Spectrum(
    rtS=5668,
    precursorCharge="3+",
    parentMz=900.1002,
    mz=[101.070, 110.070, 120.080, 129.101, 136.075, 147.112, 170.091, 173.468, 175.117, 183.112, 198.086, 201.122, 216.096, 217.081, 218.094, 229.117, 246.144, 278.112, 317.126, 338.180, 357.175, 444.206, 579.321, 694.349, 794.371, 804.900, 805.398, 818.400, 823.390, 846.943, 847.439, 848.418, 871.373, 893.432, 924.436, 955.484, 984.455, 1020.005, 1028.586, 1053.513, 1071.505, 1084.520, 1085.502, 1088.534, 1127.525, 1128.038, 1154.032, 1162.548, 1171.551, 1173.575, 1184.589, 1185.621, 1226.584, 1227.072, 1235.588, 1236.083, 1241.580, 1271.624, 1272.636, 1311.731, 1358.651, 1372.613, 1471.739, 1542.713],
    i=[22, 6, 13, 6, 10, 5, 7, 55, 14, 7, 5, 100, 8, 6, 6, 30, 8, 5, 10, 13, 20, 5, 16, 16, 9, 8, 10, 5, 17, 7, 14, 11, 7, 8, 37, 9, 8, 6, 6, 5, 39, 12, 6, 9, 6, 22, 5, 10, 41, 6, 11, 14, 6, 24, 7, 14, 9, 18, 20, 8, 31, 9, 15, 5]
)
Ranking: {"DLQSSEELTSHLSSLFTEDQIYR": "99%"}
Calculated monoisotopic mass: 2697.2770 Da
Mass error: +0.7 ppm
Intensity explained: 72%
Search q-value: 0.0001
Measured neutral mass: 2697.279 Da
Marked peaks: 101.070 Imm-Q, 110.070 Imm-H, 120.080 Imm-F, 136.075 Imm-Y, 175.117 y1, 198.086 QS-H2O internal, 201.122 a2, 216.096 QS internal, 217.081 SE internal, 229.117 b2, 338.180 y2, 357.175 b3, 444.206 b4, 579.321 y4, 694.349 y5, 804.900 y13(2+), 805.398 y13(2+) 13C, 823.390 y6, 848.418 y14(2+), 924.436 y7, 955.484 y16(2+), 1020.005 y17(2+), 1071.505 y8, 1084.520 y18(2+), 1128.038 y19(2+), 1162.548 y20-H2O(2+), 1171.551 y20(2+), 1184.589 y9, 1226.584 y21-H2O(2+), 1227.072 y21-NH3(2+), 1235.588 y21(2+), 1236.083 y21(2+) 13C, 1271.624 y10, 1272.636 y10 13C, 1358.651 y11, 1471.739 y12

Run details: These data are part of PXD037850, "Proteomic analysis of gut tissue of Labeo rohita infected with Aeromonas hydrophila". The sample material stems from Labeo rohita. Sample details: material: intestine tissue; treatment: vehicle (PBS injection); time: 48 hours post infection. Proteolytic enzyme: trypsin. For these measurements the instrument was Orbitrap Fusion and fragmentation was done by HCD.